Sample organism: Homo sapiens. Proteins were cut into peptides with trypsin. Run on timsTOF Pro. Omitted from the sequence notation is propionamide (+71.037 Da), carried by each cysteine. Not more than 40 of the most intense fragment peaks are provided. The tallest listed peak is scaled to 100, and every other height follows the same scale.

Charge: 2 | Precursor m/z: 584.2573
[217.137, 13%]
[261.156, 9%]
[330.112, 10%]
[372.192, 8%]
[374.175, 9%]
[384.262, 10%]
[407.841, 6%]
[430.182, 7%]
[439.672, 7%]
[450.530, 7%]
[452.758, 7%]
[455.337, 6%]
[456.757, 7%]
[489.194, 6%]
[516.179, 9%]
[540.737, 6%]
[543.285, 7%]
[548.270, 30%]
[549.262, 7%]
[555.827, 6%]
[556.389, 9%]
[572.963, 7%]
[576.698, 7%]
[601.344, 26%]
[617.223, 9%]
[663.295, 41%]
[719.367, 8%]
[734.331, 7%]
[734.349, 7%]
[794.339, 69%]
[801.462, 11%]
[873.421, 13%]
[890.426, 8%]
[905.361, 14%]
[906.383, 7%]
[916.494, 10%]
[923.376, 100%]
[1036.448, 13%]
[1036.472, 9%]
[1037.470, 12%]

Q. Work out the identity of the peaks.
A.
  261.16 y2
  548.27 y5
  663.30 y6
  794.34 y7
  923.38 y8
  1036.47 y9
  374.18 b3
  372.19 y3-H2O
  905.36 y8-H2O
  217.14 a2

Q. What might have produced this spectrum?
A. MIEMDGTENK - 99%

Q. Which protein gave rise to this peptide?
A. Alpha-enolase (ENO1, P06733), residues 94 to 103.

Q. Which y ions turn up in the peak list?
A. y2, y5, y6, y7, y8 and y9.

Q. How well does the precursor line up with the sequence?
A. Theoretical m/z = 584.2547, thus error = +4.5 ppm.

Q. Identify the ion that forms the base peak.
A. The m/z 923.376 peak is y8, meaning the last 8 residues (EMDGTENK), charge 1+.